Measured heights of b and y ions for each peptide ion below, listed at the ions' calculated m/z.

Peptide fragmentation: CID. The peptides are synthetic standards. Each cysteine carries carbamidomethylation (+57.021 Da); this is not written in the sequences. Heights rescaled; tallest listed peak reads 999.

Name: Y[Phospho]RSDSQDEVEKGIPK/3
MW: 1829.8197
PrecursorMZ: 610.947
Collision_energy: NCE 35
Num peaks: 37
244.166 360 y2
271.687 80 y5(2+)
301.602 20 b4(2+)
336.208 30 y6(2+)
345.118 60 b5(2+)
357.250 50 y3
385.742 130 y7(2+)
400.138 120 b2
409.147 30 b6(2+)
414.271 140 y4
450.263 180 y8(2+)
466.661 70 b7(2+)
487.170 50 b3
507.777 190 y9(2+)
531.182 120 b8(2+)
542.366 170 y5
571.806 200 y10(2+)
580.716 210 b9(2+)
602.197 999 b4
645.238 50 b10(2+)
671.409 290 y6
672.836 20 y12(2+)
689.229 90 b5
709.285 100 b11(2+)
716.352 290 y13(2+)
737.796 420 b12(2+)
770.477 190 y7
794.402 889 y14(2+)
817.288 220 b6
842.864 70 b14(2+)
899.520 80 y8
932.315 360 b7
1014.547 80 y9
1061.357 220 b8
1142.605 20 y10
1160.426 180 b9
1289.468 180 b10

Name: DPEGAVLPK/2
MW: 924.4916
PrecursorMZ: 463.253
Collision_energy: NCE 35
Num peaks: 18
147.113 90 y1
213.087 230 b2
228.663 20 y4(2+)
244.166 500 y2
264.181 20 y5(2+)
292.692 20 y6(2+)
342.130 350 b3
357.250 500 y3
399.151 90 b4
405.740 480 y8(2+)
456.318 240 y4
470.188 110 b5
527.355 180 y5
569.257 460 b6
584.377 999 y6
682.341 450 b7
713.419 430 y7
779.393 60 b8

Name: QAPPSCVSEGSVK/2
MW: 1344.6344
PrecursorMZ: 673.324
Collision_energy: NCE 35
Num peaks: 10
390.235 20 y4
519.277 10 y5
573.777 999 y11(2+)
606.309 70 y6
609.295 10 y12(2+)
641.271 20 b6
705.378 20 y7
865.408 20 y8
1049.493 30 y10
1146.546 100 y11

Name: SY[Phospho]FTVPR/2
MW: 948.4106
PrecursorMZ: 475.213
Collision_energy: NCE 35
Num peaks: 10
175.119 70 y1
272.172 999 y2
331.069 629 b2
371.240 240 y3
431.697 10 y6(2+)
478.137 10 b3
579.185 150 b4
619.356 729 y5
678.253 160 b5
862.386 20 y6

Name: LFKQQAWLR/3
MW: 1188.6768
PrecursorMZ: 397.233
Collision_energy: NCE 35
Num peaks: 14
237.645 10 y3(2+)
261.160 80 b2
288.203 60 y2
323.190 20 b5(2+)
337.193 10 y5(2+)
358.708 50 b6(2+)
451.748 20 b7(2+)
465.269 639 y7(2+)
474.282 230 y3
517.313 20 b4
538.804 999 y8(2+)
545.319 60 y4
673.378 10 y5
801.437 20 y6

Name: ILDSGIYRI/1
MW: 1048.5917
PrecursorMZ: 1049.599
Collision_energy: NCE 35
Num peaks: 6
486.256 10 b5
621.372 20 y5
708.404 999 y6
823.431 40 y7
918.504 80 b8
936.515 519 y8

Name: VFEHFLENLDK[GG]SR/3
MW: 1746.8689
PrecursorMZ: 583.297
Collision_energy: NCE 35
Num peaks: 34
175.119 40 y1
247.144 60 b2
252.648 30 y3(2+)
257.126 20 b4(2+)
262.151 170 y2
310.162 60 y4(2+)
366.704 140 y5(2+)
376.187 30 b3
387.203 20 b6(2+)
423.725 130 y6(2+)
451.724 270 b7(2+)
488.246 60 y7(2+)
504.289 310 y3
508.745 250 b8(2+)
513.246 90 b4
544.788 180 y8(2+)
565.287 450 b9(2+)
618.323 50 y9(2+)
619.316 999 y4
622.801 80 b10(2+)
660.314 70 b5
686.852 170 y10(2+)
732.400 150 y5
743.870 130 b11(2+)
751.373 190 y11(2+)
773.398 130 b6
787.386 30 b12(2+)
824.908 150 y12(2+)
846.443 100 y6
902.441 160 b7
975.485 20 y7
1016.484 230 b8
1129.568 30 b9
1244.595 20 b10

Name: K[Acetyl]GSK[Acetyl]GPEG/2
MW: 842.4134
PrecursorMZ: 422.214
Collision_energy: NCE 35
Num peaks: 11
205.082 10 y2
243.140 20 b4(2+)
302.135 40 y3
315.166 10 b3
320.177 60 b6(2+)
359.156 160 y4
384.698 999 b7(2+)
485.272 190 b4
542.293 90 b5
639.346 20 b6
768.389 10 b7

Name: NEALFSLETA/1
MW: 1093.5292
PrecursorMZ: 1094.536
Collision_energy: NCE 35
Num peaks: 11
315.130 30 b3
428.214 30 b4
520.261 20 y5
575.282 150 b5
662.314 90 b6
667.330 90 y6
775.398 290 b7
780.414 40 y7
851.451 50 y8
904.441 789 b8
1005.489 999 b9

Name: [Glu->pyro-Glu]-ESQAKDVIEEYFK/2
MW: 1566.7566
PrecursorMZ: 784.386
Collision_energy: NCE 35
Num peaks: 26
294.181 140 y2
327.130 250 b3
370.682 10 b7(2+)
398.167 160 b4
457.245 200 y3
491.746 10 b9(2+)
526.262 40 b5
556.267 10 b10(2+)
585.806 110 y9(2+)
586.287 370 y4
621.324 70 y10(2+)
637.799 40 b11(2+)
641.289 310 b6
685.354 20 y11(2+)
715.330 380 y5
740.357 250 b7
828.414 430 y6
853.441 130 b8
927.482 410 y7
982.484 110 b9
1042.509 999 y8
1111.527 220 b10
1170.604 200 y9
1241.641 80 y10
1274.590 130 b11
1421.658 60 b12

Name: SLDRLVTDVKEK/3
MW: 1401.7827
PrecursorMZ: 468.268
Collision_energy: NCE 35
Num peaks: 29
147.113 60 y1
201.123 89 b2
252.163 328 y4(2+)
276.155 45 y2
293.171 30 b5(2+)
309.676 30 y5(2+)
316.150 30 b3
342.706 60 b6(2+)
360.200 403 y6(2+)
393.229 104 b7(2+)
404.250 179 y3
409.735 104 y7(2+)
450.743 343 b8(2+)
472.251 45 b4
500.277 30 b9(2+)
503.319 194 y4
544.327 194 y9(2+)
564.325 75 b10(2+)
585.336 253 b5
601.841 999 y10(2+)
618.346 283 y5
628.846 403 b11(2+)
658.383 75 y11(2+)
684.404 268 b6
719.393 567 y6
785.452 15 b7
818.462 15 y7
900.479 164 b8
999.547 30 b9

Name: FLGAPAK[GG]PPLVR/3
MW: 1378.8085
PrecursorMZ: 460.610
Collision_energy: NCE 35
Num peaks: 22
175.119 10 y1
242.666 20 y4(2+)
261.160 170 b2
274.187 10 y2
291.192 599 y5(2+)
318.181 40 b3
387.271 20 y3
389.218 260 b4
400.227 509 b7(2+)
412.261 170 y6(2+)
447.780 10 y7(2+)
448.753 120 b8(2+)
484.324 190 y4
486.271 50 b5
496.306 420 y8(2+)
497.279 180 b9(2+)
531.825 30 y9(2+)
557.308 80 b6
560.335 679 y10(2+)
581.377 999 y5
616.877 50 y11(2+)
799.446 170 b7

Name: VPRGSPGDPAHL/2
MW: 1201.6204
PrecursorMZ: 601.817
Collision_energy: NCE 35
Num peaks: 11
269.161 170 y2
340.198 20 y3
437.251 609 y4
497.283 40 b5
503.757 20 y10(2+)
536.270 589 b11(2+)
552.278 50 y5
651.357 10 b7
706.352 40 y7
766.384 999 b8
934.474 300 b10

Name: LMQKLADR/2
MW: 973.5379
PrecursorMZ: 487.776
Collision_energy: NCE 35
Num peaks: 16
175.119 308 y1
245.132 202 b2
290.146 106 y2
301.685 11 y5(2+)
361.183 510 y3
365.714 266 y6(2+)
373.190 202 b3
431.234 808 y7(2+)
474.267 999 y4
501.285 74 b4
602.362 893 y5
614.369 181 b5
685.407 74 b6
730.421 988 y6
800.433 383 b7
861.461 53 y7